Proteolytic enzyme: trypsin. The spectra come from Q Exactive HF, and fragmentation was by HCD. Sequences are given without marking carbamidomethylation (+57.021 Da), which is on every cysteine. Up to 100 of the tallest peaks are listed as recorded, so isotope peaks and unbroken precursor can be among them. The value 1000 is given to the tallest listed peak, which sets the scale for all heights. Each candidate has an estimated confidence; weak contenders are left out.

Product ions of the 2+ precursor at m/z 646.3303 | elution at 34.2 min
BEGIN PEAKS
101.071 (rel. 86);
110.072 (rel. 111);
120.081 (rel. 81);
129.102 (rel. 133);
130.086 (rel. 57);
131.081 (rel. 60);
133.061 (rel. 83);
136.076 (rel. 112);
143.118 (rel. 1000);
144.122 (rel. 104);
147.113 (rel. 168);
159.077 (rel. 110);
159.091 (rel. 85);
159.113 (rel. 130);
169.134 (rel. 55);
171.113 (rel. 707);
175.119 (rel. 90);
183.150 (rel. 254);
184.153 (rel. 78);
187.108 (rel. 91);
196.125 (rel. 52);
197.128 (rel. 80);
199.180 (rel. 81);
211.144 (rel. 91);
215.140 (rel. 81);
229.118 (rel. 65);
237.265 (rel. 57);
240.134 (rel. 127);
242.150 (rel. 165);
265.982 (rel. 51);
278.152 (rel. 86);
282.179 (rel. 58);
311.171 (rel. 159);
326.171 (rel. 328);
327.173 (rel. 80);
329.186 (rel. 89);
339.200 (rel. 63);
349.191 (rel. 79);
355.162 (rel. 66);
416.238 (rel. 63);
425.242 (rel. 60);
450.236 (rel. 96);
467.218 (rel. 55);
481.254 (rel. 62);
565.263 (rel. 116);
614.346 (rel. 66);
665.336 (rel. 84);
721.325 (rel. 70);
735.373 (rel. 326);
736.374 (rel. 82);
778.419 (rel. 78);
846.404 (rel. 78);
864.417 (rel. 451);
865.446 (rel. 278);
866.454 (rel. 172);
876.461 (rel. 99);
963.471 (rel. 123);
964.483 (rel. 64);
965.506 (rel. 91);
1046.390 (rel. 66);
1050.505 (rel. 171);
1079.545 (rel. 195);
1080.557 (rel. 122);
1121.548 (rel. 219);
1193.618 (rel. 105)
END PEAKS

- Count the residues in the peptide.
  13 amino acid residues.

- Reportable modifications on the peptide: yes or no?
  No, there is none to report.

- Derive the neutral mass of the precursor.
  Evaluating 2 × (m/z − 1.00728) gives 1290.646 Da.

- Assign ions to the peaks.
  147.113,y1 +K
278.152,y2 +M
349.191,y3 +A
450.236,y4 +T
565.263,y5 +D
735.373,y7 +GI
864.417,y8 +E
963.471,y9 +V
1050.505,y10 +S
1121.548,y11 +A
171.113,b2 +GI
242.150,b3 +A
329.186,b4 +S
129.102,y1-H2O
130.086,y1-NH3
846.404,y8-H2O
311.171,b4-H2O
143.118,a2
131.081,AS-CO internal
159.077,AS internal
159.113,SV-CO internal
187.108,SV internal
229.118,VE internal
144.122,a2 isotope
736.374,y7 isotope

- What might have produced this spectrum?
  1. GIASVEGIDTAMK, probability 99%

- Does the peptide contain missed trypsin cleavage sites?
  No missed cleavages.

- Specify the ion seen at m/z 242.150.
  What appears at m/z 242.150 is b3, namely the first 3 residues (GIA), charge 1+.

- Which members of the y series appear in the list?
  y1, y2, y3, y4, y5, y7, y8, y9, y10 and y11.

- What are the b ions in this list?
  b2, b3 and b4.